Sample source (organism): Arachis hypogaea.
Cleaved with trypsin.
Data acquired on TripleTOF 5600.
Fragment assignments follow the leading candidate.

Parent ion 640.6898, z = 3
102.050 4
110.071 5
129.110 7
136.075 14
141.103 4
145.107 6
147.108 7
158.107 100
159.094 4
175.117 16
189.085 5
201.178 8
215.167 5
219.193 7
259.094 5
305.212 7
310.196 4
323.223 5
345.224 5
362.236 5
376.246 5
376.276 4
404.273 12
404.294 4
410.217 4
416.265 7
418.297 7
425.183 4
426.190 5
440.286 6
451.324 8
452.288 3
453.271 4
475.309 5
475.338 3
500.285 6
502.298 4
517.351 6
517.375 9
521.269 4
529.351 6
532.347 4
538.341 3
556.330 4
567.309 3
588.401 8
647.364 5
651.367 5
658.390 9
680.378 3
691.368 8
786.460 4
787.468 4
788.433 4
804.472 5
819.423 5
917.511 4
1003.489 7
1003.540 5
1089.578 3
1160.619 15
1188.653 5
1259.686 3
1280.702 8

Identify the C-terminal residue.
Arginine (R)

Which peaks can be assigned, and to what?
y(1) 175.117
y(3) 345.224
y(4) 416.265
y(5) 529.351
y(6) 658.390
y(9) 1003.489
b(1) 404.273
b(2) 517.375
b(3) 588.401
b(5) 804.472
b(5)-H2O 786.460
intact tag 305.212

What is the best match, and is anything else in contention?
(+304.21)-VIAESLSEEEIAGLR, near certain, 99%